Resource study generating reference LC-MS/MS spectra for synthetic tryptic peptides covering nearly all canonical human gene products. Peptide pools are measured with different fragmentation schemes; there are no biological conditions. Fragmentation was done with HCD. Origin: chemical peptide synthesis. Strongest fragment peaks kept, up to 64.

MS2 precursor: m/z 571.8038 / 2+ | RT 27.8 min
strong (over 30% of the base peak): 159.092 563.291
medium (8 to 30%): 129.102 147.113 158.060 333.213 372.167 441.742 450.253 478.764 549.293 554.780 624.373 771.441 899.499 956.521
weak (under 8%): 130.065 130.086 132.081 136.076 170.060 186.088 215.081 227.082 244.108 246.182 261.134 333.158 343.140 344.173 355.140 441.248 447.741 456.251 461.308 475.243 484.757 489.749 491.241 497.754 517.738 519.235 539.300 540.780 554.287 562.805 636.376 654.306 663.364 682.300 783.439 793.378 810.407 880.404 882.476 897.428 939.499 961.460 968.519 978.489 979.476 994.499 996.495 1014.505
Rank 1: WGQFYKSVK
Confidence: 99%
Modifications: none
Calculated monoisotopic mass: 1141.5920 Da
Error: +0.9 ppm
Explained intensity: 75%
Backbone bonds with an ion: 8 of 8
Observed mass: 1141.593 Da
Residues whose order the peaks leave open: none
Annotation: {"y1-H2O": 129.102, "y1-NH3": 130.086, "imm(Y)": 136.076, "y1": 147.113, "imm(W)": 159.092, "internal GQ": 186.088, "b2": 244.108, "y2": 246.182, "internal GQF": 333.158, "y3": 333.213, "a3": 344.173, "b3-NH3": 355.140, "b3": 372.167, "y7-H2O 2+": 441.248, "y7-NH3 2+": 441.742, "y7 2+": 450.253, "y4": 461.308, "y8 2+": 478.764, "b8-H2O 2+": 489.749, "a4": 491.241, "b4": 519.235, "parent-NH3 2+": 563.291, "y5": 624.373, "a5": 654.306, "b5": 682.300, "y6": 771.441, "b7-NH3": 880.404, "y7-NH3": 882.476, "b7": 897.428, "y7": 899.499, "y8-NH3": 939.499, "y8": 956.521, "b8-H2O": 978.489, "b8-NH3": 979.476, "b8": 996.495}